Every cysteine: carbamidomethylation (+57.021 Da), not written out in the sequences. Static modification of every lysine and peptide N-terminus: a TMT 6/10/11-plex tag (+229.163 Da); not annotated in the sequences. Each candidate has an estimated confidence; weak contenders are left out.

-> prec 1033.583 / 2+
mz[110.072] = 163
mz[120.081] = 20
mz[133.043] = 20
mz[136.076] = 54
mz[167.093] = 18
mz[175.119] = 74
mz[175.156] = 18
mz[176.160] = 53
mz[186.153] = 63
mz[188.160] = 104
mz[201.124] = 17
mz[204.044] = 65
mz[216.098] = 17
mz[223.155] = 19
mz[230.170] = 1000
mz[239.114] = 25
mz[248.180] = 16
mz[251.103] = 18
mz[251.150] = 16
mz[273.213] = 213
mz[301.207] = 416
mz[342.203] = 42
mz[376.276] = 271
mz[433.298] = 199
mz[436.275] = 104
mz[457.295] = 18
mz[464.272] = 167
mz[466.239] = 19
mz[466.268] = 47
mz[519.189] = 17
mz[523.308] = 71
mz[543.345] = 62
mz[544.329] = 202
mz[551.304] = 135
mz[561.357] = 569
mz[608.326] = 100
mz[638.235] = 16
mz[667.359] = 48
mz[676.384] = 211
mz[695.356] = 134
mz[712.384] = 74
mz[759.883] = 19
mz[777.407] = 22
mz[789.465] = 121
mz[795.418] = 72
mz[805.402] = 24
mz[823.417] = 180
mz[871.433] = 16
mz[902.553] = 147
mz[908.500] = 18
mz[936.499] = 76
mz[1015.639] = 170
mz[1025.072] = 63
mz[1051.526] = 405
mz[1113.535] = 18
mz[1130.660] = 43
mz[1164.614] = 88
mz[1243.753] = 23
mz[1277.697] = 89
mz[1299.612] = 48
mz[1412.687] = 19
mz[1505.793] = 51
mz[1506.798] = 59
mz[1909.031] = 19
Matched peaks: 376.276 (y1), 433.298 (y2), 561.357 (y3), 676.384 (y4), 789.465 (y5), 902.553 (y6), 1015.639 (y7), 1130.660 (y8), 1243.753 (y9), 301.207 (b1), 464.272 (b2), 551.304 (b3), 608.326 (b4), 695.356 (b5), 823.417 (b6), 936.499 (b7), 1051.526 (b8), 1164.614 (b9), 1277.697 (b10), 543.345 (y3-H2O), 544.329 (y3-NH3), 805.402 (b6-H2O), 273.213 (a1), 436.275 (a2), 523.308 (a3), 667.359 (a5), 795.418 (a6), 908.500 (a7), 1025.072 (prec-NH3++), 216.098 (int(SQ)), 251.103 (int(YS)), 342.203 (int(IDI)), 136.076 (imm Y), 230.170 (whole tag)
First choice: AYSGSQIDILIDQGK
How sure: 99%
Could also be: n/a
Formula: C86[13C]8H154N20[15N]2O29; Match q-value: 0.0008; Source protein: S-formylglutathione hydrolase (Esd, Q9R0P3); Protein positions: 210-224; Organism: Mus musculus

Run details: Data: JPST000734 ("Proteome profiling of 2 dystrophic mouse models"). Sampled organism(s): Mus musculus. Conditions of this sample: strain: C57BL/6 background; material: tibialis anterior muscle; health: mixed: healthy and Duchenne muscular dystrophy models; time: 80 weeks of age; multiplexed genotypes: wild type, mdx, mdx52 (3 mice each); fraction: IEF fraction 30. For digestion, trypsin was used. Spectra were recorded on Q Exactive using HCD fragmentation.